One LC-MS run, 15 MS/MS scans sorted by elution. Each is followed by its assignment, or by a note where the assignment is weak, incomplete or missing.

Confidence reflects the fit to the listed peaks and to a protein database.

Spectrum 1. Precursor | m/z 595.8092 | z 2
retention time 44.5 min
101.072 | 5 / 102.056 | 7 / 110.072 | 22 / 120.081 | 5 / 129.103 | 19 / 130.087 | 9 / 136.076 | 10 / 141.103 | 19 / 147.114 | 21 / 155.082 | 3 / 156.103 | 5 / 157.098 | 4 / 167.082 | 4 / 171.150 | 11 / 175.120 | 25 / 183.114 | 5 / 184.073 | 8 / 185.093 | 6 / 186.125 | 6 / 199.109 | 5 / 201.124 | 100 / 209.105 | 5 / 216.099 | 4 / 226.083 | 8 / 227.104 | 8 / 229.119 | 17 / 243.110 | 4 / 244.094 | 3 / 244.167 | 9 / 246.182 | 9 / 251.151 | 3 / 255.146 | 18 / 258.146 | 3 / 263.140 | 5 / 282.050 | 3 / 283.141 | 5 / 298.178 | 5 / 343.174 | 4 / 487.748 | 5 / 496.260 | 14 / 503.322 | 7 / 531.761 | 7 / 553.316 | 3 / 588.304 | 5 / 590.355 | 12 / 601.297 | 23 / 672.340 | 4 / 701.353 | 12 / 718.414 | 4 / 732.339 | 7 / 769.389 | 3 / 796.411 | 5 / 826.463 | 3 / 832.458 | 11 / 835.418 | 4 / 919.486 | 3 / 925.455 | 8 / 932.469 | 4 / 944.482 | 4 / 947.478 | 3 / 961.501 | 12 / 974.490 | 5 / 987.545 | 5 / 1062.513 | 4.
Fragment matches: 147.114 is y1, 246.182 is y2, 503.322 is y5, 590.355 is y6, 718.414 is y7, 832.458 is y8, 961.501 is y9, 229.119 is b2, 129.103 is y1-H2O, 130.087 is y1-NH3, 944.482 is y9-NH3, 201.124 is a2, 258.146 is int. GSI, 101.072 is imm. Q, 102.056 is imm. E
Best match: DIENQSGSIVK selected as M+1 (0.99)
Cleavages seen: 7 of 10
Observed mass: 1189.604 Da (M+1 peak)

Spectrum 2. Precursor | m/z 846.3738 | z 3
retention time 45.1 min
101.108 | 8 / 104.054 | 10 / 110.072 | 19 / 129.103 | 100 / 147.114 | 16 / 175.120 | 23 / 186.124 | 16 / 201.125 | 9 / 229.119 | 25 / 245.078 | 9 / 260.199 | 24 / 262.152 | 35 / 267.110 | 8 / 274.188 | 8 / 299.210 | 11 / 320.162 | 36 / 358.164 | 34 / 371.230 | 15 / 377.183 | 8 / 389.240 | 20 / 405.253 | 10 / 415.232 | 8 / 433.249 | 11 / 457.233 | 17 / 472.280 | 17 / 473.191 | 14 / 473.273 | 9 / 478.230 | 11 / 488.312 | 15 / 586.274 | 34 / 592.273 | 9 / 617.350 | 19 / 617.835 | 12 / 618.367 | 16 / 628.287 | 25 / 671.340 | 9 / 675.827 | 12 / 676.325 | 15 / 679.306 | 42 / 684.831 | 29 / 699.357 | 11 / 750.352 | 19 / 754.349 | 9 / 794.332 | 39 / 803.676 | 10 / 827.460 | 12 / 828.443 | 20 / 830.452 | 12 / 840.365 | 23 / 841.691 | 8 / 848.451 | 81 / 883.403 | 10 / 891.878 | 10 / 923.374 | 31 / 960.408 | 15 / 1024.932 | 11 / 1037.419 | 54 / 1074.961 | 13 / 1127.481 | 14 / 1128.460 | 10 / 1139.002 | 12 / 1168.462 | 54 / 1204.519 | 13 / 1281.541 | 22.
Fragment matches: 175.120 is y1, 262.152 is y2, 478.230 is y4, 592.273 is y5, 679.306 is y6, 794.332 is y7, 923.374 is y8, 1037.419 is y9, 1168.462 is y10, 1281.541 is y11, 891.878 is y15 2+, 960.408 is y16 2+, 1024.932 is y17 2+, 1204.519 is y20 2+, 883.403 is b7, 1127.481 is b9, 628.287 is b10 2+, 684.831 is b11 2+, 750.352 is b12 2+, 675.827 is b11-H2O 2+, 101.108 is a1, 840.365 is precursor-NH3 3+, 201.125 is int. EV-CO, 229.119 is int. EV, 245.078 is int. ED, 267.110 is int. EH, 358.164 is int. EVE, 104.054 is imm. M, 110.072 is imm. H, 676.325 is b11-H2O 2+ isotope
Best match: KMEVEHEEDKLMNEDSNSESR selected as M+1 (0.99)
Cleavages seen: 16 of 20
Observed mass: 2536.100 Da (M+1 peak)

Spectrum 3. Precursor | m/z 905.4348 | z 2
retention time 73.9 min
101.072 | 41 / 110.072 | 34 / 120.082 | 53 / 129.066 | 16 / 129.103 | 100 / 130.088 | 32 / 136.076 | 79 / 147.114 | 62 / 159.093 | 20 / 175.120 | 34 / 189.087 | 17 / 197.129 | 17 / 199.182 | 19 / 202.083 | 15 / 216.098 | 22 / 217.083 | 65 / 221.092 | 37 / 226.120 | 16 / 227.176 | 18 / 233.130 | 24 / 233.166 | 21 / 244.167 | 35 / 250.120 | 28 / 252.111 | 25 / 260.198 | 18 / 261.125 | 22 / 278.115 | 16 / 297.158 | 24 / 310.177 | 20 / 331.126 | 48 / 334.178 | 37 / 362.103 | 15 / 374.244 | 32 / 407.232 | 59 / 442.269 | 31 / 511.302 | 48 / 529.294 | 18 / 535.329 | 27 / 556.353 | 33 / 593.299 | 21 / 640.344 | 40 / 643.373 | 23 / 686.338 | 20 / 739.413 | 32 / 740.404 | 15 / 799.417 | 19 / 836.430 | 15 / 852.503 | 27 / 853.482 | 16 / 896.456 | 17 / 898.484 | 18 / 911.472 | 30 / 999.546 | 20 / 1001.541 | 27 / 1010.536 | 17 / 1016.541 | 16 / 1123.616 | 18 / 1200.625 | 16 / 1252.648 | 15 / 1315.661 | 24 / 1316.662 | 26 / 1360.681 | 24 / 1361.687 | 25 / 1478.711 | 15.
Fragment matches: 147.114 is y1, 260.198 is y2, 374.244 is y3, 511.302 is y4, 640.344 is y5, 739.413 is y6, 852.503 is y7, 1315.661 is y11, 217.083 is b2, 331.126 is b3, 129.103 is y1-H2O, 130.088 is y1-NH3, 189.087 is a2, 110.072 is imm. H, 120.082 is imm. F, 136.076 is imm. Y, 1316.662 is y11 isotope
Best match: TDNYDSNFLVEHNIK selected as M+1 (0.99)
Cleavages seen: 10 of 14
Observed mass: 1808.855 Da (M+1 peak)

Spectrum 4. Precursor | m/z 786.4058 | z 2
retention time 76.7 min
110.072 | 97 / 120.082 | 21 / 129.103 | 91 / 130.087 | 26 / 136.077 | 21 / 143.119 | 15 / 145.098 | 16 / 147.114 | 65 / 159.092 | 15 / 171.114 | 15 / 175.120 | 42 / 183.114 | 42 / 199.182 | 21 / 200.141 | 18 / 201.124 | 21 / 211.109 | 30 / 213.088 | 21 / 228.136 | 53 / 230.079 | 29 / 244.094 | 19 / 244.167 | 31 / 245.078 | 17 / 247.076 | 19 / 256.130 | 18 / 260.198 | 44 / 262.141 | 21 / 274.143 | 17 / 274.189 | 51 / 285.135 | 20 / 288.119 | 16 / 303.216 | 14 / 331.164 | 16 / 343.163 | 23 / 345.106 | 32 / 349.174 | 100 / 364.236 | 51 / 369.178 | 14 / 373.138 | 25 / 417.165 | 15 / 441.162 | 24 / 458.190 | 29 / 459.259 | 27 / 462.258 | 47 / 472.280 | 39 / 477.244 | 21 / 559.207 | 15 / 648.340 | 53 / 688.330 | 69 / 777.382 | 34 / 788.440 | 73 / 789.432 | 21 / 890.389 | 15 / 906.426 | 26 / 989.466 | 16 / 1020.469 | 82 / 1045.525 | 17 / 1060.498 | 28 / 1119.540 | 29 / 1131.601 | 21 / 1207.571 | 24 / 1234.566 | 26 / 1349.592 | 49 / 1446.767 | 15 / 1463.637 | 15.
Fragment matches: 175.120 is y1, 274.189 is y2, 688.330 is y6, 890.389 is y8, 989.466 is y9, 1060.498 is y10, 1207.571 is y11, 364.236 is b3, 199.182 is a2, 777.382 is precursor-NH3 2+, 417.165 is int. SDDV, 110.072 is imm. H, 120.082 is imm. F
Best match: LLHFAVSDPSDDVR selected as M+1 (0.99)
Cleavages seen: 7 of 13
Observed mass: 1570.797 Da (M+1 peak)

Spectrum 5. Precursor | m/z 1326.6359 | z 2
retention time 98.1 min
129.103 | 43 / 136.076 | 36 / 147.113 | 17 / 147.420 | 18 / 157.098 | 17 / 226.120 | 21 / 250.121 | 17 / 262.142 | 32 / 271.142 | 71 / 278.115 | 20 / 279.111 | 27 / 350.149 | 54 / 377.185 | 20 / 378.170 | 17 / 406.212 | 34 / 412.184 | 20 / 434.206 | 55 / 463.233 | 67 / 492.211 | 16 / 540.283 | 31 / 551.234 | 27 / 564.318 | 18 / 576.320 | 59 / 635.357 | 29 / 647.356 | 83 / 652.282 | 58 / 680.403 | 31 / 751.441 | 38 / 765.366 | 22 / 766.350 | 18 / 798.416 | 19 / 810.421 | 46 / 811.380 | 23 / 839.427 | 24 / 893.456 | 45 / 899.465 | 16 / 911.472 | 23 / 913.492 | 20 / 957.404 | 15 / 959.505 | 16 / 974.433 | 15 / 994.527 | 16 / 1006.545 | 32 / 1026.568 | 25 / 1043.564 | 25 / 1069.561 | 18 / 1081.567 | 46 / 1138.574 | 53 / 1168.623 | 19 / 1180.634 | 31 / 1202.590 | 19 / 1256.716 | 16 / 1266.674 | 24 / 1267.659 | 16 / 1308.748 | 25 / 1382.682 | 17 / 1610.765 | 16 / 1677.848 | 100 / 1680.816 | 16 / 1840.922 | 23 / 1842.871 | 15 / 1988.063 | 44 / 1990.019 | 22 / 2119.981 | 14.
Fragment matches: 147.113 is y1, 262.142 is y2, 551.234 is y5, 652.282 is y6, 765.366 is y7, 1138.574 is y10, 1266.674 is y11, 1677.848 is y15, 839.427 is y15 2+, 1840.922 is y16, 157.098 is b2, 271.142 is b3, 434.206 is b4, 974.433 is b8, 1610.765 is b14, 957.404 is b8-NH3, 129.103 is a2, 406.212 is a4, 377.185 is int. VNY, 378.170 is int. YVD, 412.184 is int. PQAD, 492.211 is int. NYVD, 540.283 is int. PQADK, 136.076 is imm. Y
Best match: GVNYVDYYPQADKPYLITSSDDK selected as M+1 (0.99)
Cleavages seen: 13 of 22
Observed mass: 2651.257 Da (M+1 peak)

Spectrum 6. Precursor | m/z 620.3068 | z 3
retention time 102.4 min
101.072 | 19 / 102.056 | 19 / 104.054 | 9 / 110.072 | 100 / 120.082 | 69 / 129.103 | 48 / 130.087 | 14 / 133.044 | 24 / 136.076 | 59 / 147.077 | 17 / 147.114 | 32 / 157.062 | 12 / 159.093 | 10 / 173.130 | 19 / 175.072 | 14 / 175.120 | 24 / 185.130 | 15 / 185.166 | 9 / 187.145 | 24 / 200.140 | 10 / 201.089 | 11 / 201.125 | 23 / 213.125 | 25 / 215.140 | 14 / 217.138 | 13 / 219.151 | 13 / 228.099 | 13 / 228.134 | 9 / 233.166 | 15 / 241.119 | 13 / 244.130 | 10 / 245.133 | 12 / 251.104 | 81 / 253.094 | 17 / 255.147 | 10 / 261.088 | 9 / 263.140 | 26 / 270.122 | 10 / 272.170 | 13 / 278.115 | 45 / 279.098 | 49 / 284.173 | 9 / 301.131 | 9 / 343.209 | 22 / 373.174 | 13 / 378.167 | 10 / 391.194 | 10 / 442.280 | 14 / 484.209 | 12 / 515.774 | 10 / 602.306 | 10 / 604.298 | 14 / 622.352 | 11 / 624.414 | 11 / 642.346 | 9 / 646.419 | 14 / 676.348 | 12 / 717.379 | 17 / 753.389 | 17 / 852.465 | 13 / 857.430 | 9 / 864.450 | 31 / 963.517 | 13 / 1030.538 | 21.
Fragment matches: 147.114 is y1, 284.173 is y2, 642.346 is y5, 857.430 is y7, 175.072 is b2, 129.103 is y1-H2O, 130.087 is y1-NH3, 157.062 is b2-H2O, 228.099 is b3-H2O, 147.077 is a2, 101.072 is imm. Q, 102.056 is imm. E, 104.054 is imm. M, 110.072 is imm. H
Best match: SSAEEAKDLASQMLNHK (0.85)
Cleavages seen: 5 of 16
Observed mass: 1857.899 Da
Peptide ends: one end was not made by the enzyme

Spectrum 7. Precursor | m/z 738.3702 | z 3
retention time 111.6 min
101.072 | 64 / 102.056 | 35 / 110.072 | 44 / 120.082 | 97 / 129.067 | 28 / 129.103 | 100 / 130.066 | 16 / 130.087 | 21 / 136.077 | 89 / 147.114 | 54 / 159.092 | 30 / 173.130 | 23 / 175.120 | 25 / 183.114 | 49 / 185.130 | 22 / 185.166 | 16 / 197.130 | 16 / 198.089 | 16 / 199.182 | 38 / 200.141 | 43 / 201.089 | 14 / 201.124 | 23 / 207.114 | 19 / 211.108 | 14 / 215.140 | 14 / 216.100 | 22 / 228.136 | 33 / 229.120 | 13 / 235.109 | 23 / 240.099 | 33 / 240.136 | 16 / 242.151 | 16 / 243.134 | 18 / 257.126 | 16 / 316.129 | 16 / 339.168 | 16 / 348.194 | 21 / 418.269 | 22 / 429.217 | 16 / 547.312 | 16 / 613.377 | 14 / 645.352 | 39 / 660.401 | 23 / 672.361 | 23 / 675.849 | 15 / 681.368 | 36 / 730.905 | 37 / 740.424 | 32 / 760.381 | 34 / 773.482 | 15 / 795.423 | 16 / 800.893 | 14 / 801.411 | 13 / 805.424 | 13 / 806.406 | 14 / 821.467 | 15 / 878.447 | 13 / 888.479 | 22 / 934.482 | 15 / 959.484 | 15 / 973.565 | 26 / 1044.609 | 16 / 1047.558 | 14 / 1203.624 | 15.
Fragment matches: 175.120 is y1, 645.352 is y5, 760.381 is y6, 888.479 is y7, 1203.624 is y10, 675.849 is y11 2+, 800.893 is y13 2+, 228.136 is b2, 211.108 is b2-NH3, 339.168 is b3-NH3, 101.072 is a1, 200.141 is a2, 120.082 is imm. F, 136.077 is imm. Y, 159.092 is imm. W
Best match: QVQQQSYFSDIKDWGNLR selected as M+1 (0.90)
Cleavages seen: 8 of 17
Observed mass: 2212.089 Da (M+1 peak)

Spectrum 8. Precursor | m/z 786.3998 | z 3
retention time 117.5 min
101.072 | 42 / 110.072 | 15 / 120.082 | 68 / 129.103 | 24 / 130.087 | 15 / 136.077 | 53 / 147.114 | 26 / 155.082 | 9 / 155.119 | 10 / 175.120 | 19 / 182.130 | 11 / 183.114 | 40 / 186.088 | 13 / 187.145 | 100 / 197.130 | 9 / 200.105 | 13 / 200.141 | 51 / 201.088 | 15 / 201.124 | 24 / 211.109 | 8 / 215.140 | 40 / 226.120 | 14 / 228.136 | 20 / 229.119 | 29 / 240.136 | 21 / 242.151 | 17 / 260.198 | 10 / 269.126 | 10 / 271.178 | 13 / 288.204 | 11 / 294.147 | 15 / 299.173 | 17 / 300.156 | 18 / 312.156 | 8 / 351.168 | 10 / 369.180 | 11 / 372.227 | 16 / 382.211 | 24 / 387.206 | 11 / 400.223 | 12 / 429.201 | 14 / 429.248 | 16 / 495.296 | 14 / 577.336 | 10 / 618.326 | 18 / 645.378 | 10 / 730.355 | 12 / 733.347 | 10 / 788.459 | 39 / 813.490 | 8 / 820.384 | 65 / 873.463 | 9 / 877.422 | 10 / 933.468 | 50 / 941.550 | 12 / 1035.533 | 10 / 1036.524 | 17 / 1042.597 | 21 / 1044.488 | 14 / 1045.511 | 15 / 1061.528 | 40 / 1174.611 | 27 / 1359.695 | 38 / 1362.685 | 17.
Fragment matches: 147.114 is y1, 260.198 is y2, 645.378 is y5, 1035.533 is y8, 1362.685 is y11, 228.136 is b2, 129.103 is y1-H2O, 130.087 is y1-NH3, 211.109 is b2-NH3, 312.156 is b3-NH3, 369.180 is b4-NH3, 730.355 is b7-H2O, 877.422 is b8-H2O, 101.072 is a1, 200.141 is a2, 299.173 is int. VAQ, 110.072 is imm. H, 120.082 is imm. F, 136.077 is imm. Y
Best match: QVTGYQAFVAQQNFEHTFLK selected as M+1 (0.90)
Cleavages seen: 6 of 19
Observed mass: 2356.178 Da (M+1 peak)

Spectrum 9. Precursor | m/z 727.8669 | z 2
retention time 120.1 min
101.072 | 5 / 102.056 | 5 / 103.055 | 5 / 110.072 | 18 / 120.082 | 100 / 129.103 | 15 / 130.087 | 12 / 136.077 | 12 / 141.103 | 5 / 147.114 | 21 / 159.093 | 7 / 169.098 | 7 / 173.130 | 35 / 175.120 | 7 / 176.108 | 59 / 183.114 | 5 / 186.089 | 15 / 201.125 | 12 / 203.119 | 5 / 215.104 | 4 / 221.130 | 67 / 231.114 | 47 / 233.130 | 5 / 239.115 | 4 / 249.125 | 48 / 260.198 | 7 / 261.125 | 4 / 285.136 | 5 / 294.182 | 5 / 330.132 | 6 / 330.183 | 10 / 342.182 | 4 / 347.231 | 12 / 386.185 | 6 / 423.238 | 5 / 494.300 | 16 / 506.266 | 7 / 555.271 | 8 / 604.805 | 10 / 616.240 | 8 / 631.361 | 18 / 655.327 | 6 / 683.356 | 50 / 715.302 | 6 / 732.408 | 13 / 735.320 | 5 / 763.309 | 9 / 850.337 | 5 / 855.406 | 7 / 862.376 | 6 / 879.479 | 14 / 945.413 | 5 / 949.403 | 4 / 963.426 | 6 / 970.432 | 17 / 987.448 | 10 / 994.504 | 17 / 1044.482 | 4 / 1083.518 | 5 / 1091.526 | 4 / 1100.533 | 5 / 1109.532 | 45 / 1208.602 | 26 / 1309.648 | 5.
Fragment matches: 147.114 is y1, 294.182 is y2, 506.266 is y4, 186.089 is b2, 129.103 is y1-H2O, 130.087 is y1-NH3, 101.072 is imm. Q, 120.082 is imm. F, 159.093 is imm. W
Best match: GQLQFSWTPDFK selected as M+1 (0.20) or ISSNNTNNVYSLK selected as M+1 (0.05)
The fragments do not clearly separate these candidates.
Observed mass: 1453.719 Da (M+1 peak)

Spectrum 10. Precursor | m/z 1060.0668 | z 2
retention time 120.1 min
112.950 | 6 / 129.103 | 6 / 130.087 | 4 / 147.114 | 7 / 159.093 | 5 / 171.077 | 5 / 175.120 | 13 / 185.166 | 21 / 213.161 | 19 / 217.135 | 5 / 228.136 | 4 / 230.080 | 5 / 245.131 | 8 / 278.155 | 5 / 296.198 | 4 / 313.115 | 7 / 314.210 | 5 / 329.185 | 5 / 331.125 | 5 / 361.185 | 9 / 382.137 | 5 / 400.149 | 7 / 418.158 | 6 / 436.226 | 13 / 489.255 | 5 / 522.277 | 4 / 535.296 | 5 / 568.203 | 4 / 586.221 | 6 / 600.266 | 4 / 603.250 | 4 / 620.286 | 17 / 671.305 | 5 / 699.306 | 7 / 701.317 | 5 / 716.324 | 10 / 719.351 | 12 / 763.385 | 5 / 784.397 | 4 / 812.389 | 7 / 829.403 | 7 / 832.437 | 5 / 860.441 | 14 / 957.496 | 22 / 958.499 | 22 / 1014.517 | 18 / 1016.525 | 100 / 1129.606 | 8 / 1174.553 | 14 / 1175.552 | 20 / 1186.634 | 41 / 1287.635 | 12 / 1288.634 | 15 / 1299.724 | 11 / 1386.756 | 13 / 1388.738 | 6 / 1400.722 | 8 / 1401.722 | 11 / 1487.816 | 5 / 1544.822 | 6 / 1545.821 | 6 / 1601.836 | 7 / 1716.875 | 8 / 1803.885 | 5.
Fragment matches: 175.120 is y1, 361.185 is y3, 620.286 is y5, 719.351 is y6, 832.437 is y7, 1016.525 is y9, 1129.606 is y10, 1186.634 is y11, 1299.724 is y12, 1386.756 is y13, 1544.822 is y15, 1601.836 is y16, 213.161 is b2, 314.210 is b3, 296.198 is b3-H2O, 185.166 is a2, 1545.821 is y15 isotope
Best match: VITSNGGTSLGLPSIVMQGER selected as M+3 (0.60) or VITSN[Deamidated]GGTSLGLPSIVMQGER selected as M+2 (0.35)
The extra dalton could be deamidation or an isotope peak.
Observed mass: 2118.119 Da (M+3 peak)

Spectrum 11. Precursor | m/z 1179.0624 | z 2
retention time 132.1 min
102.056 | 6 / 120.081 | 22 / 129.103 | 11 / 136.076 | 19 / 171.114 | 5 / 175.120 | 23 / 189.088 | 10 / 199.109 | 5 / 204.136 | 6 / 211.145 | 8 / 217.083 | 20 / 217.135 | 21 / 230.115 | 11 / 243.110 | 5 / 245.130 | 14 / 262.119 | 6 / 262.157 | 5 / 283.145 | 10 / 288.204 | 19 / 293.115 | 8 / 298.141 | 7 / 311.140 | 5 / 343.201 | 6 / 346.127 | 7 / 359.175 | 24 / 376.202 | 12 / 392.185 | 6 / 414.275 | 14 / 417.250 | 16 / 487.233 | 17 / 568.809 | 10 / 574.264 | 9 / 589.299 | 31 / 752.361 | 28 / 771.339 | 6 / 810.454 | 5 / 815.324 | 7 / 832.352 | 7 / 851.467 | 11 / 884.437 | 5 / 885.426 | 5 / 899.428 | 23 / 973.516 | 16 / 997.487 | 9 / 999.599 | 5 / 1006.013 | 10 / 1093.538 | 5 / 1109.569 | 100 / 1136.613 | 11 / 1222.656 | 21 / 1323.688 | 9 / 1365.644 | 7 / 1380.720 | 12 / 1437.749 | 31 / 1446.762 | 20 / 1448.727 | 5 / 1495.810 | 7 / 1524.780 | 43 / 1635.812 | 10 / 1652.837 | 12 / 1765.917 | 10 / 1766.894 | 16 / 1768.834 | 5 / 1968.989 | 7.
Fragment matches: 175.120 is y1, 288.204 is y2, 417.250 is y3, 589.299 is y5, 752.361 is y6, 899.428 is y7, 1109.569 is y9, 1222.656 is y10, 1323.688 is y11, 1380.720 is y12, 1437.749 is y13, 1524.780 is y14, 1652.837 is y15, 1766.894 is y16, 1006.013 is y18 2+, 217.083 is b2, 346.127 is b3, 832.352 is b7, 1635.812 is y15-NH3, 997.487 is y18-NH3 2+, 815.324 is b7-NH3, 189.088 is a2, 211.145 is int. LP, 217.135 is int. PF-CO, 243.110 is int. NQ, 245.130 is int. PF, 262.119 is int. FN, 283.145 is int. FY-CO, 311.140 is int. FY, 359.175 is int. PFN, 487.233 is int. PFNQ, 574.264 is int. PFNQS, 102.056 is imm. E, 120.081 is imm. F, 136.076 is imm. Y
Best match: SEEPFNQSGGTLPLFYGDEIR selected as M+1 (0.99)
Cleavages seen: 16 of 20
Observed mass: 2356.110 Da (M+1 peak)

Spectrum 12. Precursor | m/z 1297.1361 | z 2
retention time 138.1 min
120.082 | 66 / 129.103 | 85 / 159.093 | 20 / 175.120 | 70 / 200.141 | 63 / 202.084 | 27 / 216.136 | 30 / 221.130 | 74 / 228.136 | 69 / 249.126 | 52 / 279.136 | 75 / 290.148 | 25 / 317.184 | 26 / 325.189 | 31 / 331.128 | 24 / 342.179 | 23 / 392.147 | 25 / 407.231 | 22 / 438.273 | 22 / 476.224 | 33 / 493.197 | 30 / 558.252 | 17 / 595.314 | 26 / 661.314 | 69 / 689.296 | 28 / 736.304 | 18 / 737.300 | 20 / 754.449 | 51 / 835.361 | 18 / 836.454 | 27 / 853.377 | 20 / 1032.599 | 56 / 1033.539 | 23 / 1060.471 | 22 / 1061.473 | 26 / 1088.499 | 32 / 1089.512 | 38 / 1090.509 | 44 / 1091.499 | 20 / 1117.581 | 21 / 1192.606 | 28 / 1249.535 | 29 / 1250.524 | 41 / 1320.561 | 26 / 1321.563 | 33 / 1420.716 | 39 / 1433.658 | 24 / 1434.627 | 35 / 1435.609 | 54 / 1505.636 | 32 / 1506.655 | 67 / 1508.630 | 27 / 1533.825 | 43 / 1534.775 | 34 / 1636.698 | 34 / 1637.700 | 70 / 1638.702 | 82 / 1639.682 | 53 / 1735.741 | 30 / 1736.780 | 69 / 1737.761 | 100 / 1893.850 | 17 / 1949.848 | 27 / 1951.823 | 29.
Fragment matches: 279.136 is y2, 407.231 is y3, 595.314 is y5, 836.454 is y8, 1192.606 is y11, 1420.716 is y13, 1533.825 is y14, 228.136 is b2, 342.179 is b3, 558.252 is b5, 689.296 is b6, 1060.471 is b10, 200.141 is a2, 1061.473 is b10 isotope
Best match: NINSEMSGNIIDLC[Carbamidomethyl]PVGALTSKPY (0.90)
Cleavages seen: 11 of 23
Observed mass: 2592.258 Da
Peptide ends: one end was not made by the enzyme

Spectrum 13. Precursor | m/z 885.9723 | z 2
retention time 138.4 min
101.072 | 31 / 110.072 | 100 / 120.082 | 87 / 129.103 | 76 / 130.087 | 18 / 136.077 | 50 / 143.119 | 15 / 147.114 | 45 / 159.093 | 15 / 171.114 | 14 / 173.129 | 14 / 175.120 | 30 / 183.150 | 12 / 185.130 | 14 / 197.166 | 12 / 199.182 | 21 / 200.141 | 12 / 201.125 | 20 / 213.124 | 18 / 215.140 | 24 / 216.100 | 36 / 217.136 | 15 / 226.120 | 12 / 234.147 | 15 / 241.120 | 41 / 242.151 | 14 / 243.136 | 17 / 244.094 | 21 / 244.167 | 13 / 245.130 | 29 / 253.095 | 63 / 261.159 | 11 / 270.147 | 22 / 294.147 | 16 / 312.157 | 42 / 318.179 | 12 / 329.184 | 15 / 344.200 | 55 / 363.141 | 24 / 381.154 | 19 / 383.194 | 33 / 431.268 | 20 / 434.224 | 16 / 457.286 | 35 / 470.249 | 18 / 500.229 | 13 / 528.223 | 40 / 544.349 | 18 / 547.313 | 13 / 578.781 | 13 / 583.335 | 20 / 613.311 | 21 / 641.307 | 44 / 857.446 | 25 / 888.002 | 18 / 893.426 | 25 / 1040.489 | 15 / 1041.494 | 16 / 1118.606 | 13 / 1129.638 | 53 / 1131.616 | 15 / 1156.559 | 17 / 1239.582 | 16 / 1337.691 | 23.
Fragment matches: 147.114 is y1, 234.147 is y2, 434.224 is y4, 547.313 is y5, 1129.638 is y10, 253.095 is b2, 381.154 is b3, 528.223 is b4, 641.307 is b5, 129.103 is y1-H2O, 130.087 is y1-NH3, 363.141 is b3-H2O, 500.229 is a4, 613.311 is a5, 470.249 is int. PMLQ, 583.335 is int. PMLQL, 101.072 is imm. Q, 110.072 is imm. H, 120.082 is imm. F
Best match: HDQFIPMLQLIEASK selected as M+1 (0.99)
Cleavages seen: 8 of 14
Observed mass: 1769.930 Da (M+1 peak)

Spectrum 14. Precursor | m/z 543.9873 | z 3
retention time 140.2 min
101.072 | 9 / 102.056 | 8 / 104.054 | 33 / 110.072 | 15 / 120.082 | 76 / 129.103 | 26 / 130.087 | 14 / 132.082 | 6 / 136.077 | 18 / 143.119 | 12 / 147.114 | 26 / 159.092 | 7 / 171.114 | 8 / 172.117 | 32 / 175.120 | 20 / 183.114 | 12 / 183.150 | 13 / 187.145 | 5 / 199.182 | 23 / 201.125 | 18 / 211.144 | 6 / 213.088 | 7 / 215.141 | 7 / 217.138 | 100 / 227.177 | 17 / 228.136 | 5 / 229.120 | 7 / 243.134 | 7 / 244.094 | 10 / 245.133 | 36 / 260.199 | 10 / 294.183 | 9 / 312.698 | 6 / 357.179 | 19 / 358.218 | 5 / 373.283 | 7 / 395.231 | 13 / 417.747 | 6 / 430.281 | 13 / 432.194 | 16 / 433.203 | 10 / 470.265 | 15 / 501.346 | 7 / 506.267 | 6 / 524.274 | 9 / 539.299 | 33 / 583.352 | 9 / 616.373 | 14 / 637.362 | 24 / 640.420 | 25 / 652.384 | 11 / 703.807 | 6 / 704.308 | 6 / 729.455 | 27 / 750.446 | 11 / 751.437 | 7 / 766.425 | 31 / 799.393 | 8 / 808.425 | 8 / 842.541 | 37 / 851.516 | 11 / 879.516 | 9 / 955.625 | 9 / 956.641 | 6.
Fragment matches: 147.114 is y1, 294.183 is y2, 395.231 is y3, 524.274 is y4, 637.362 is y5, 750.446 is y6, 171.114 is b2, 539.299 is b5, 652.384 is b6, 766.425 is b7, 879.516 is b8, 129.103 is y1-H2O, 130.087 is y1-NH3, 506.267 is y4-H2O, 143.119 is a2, 851.516 is a8, 102.056 is imm. E, 120.082 is imm. F
Best match: GIRPDINLLLETFK selected as M+1 (0.99)
Cleavages seen: 10 of 13
Observed mass: 1628.940 Da (M+1 peak)

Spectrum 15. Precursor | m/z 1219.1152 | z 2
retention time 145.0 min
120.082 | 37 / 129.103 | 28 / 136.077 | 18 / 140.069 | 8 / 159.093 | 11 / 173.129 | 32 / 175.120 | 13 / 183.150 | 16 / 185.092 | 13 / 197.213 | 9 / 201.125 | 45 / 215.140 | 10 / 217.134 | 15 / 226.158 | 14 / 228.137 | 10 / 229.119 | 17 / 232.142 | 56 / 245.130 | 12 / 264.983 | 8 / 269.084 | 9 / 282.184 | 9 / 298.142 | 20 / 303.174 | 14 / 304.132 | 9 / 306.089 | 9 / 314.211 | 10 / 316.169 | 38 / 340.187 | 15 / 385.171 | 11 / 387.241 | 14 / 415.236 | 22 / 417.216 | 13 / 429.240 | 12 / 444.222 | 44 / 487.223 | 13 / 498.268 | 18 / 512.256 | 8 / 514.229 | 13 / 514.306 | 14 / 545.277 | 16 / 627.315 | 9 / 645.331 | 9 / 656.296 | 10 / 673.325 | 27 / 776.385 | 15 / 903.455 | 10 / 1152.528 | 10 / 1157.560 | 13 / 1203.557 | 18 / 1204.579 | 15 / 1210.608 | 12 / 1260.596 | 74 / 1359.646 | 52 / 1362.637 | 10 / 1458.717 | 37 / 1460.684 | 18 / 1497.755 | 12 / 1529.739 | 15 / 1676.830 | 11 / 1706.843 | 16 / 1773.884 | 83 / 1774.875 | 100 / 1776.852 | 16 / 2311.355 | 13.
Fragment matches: 175.120 is y1, 232.142 is y2, 444.222 is y4, 545.277 is y5, 673.325 is y6, 1203.557 is y11, 1260.596 is y12, 1359.646 is y13, 1458.717 is y14, 1529.739 is y15, 1676.830 is y16, 1773.884 is y17, 201.125 is b2, 314.211 is b3, 429.240 is b4, 656.296 is y6-NH3, 645.331 is b6-H2O, 173.129 is a2, 217.134 is int. FP-CO, 228.137 is int. VQ, 229.119 is int. ID, 245.130 is int. FP, 316.169 is int. PFA, 415.236 is int. PFAV, 514.306 is int. PFAVV, 120.082 is imm. F, 1774.875 is y17 isotope
Best match: SIIDSFPFAVVGSTNEVQTPDGR selected as M+1 (0.99)
Cleavages seen: 15 of 22
Observed mass: 2436.216 Da (M+1 peak)

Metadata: The sample was sourced from Candida albicans. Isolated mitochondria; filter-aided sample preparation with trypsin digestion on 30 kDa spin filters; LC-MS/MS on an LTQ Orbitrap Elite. Conditions of this sample: material: isolated mitochondria; extract: FASP trypsin digest. The protease here was trypsin. The instrument in this experiment was LTQ Orbitrap Elite; ions were fragmented by HCD.